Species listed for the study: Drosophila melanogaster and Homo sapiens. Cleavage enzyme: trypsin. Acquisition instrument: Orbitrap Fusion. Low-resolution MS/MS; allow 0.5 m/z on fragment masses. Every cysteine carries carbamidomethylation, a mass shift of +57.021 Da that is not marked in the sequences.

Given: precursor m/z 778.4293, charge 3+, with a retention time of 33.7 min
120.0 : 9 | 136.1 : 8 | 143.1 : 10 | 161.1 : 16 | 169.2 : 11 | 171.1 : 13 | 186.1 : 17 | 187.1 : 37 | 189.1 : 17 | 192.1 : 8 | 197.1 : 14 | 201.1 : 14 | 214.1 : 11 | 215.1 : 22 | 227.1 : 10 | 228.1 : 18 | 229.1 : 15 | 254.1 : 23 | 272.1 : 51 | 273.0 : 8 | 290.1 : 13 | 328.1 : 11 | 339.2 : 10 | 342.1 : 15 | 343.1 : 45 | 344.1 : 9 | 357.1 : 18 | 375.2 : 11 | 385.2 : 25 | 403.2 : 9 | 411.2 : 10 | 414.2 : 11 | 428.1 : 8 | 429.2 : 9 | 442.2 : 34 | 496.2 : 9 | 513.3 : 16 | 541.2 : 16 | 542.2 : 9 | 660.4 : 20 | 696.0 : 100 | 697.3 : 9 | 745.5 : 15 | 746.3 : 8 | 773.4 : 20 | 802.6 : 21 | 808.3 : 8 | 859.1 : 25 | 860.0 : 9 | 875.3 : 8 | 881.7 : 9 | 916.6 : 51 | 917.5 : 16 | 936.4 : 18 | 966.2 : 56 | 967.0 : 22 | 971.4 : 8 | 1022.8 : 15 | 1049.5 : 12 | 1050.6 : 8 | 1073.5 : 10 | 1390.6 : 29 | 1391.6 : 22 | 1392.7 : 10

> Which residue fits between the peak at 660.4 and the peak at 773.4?
gap=113.0; residue=leucine or isoleucine (L/I); residue mass=113.1

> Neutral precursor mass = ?
2332.266 Da; that is (m/z − 1.00728) times 3.

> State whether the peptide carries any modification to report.
Nope.

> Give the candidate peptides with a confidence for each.
TSTIVDINVPEDLYIFRPLK
Estimated probability: 99%

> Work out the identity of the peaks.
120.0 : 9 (F immonium) | 136.1 : 8 (Y immonium) | 143.1 : 10 (none) | 161.1 : 16 (a2) | 169.2 : 11 (none) | 171.1 : 13 (b2-H2O) | 186.1 : 17 (none) | 187.1 : 37 (none) | 189.1 : 17 (b2) | 192.1 : 8 (none) | 197.1 : 14 (none) | 201.1 : 14 (none) | 214.1 : 11 (none) | 215.1 : 22 (none) | 227.1 : 10 (none) | 228.1 : 18 (none) | 229.1 : 15 (none) | 254.1 : 23 (none) | 272.1 : 51 (b3-H2O) | 273.0 : 8 (none) | 290.1 : 13 (b3) | 328.1 : 11 (none) | 339.2 : 10 (y3-H2O) | 342.1 : 15 (none) | 343.1 : 45 (none) | 344.1 : 9 (none) | 357.1 : 18 (y3) | 375.2 : 11 (none) | 385.2 : 25 (b4-H2O) | 403.2 : 9 (b4) | 411.2 : 10 (none) | 414.2 : 11 (none) | 428.1 : 8 (none) | 429.2 : 9 (none) | 442.2 : 34 (none) | 496.2 : 9 (y4-NH3) | 513.3 : 16 (y4) | 541.2 : 16 (none) | 542.2 : 9 (none) | 660.4 : 20 (y5) | 696.0 : 100 (y11++) | 697.3 : 9 (none) | 745.5 : 15 (y12++) | 746.3 : 8 (none) | 773.4 : 20 (y6) | 802.6 : 21 (y13++) | 808.3 : 8 (none) | 859.1 : 25 (y14++) | 860.0 : 9 (none) | 875.3 : 8 (none) | 881.7 : 9 (none) | 916.6 : 51 (y15++) | 917.5 : 16 (none) | 936.4 : 18 (y7) | 966.2 : 56 (y16++) | 967.0 : 22 (none) | 971.4 : 8 (none) | 1022.8 : 15 (y17++) | 1049.5 : 12 (y8) | 1050.6 : 8 (y8 iso1) | 1073.5 : 10 (y18++) | 1390.6 : 29 (y11) | 1391.6 : 22 (y11 iso1) | 1392.7 : 10 (none)

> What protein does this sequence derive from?
116 kDa U5 small nuclear ribonucleoprotein component (Dmel\CG4849, Q9VAX8, Drosophila melanogaster), residues 565 to 584; the same sequence is also encoded elsewhere (other genes: 1).

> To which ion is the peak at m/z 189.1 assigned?
m/z 189.1: b2, the first 2 residues (TS), charge 1+.

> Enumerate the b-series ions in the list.
b2, b3 and b4.

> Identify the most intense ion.
The ion y11++ accounts for m/z 696.0: the last 11 residues (PEDLYIFRPLK), charge 2+.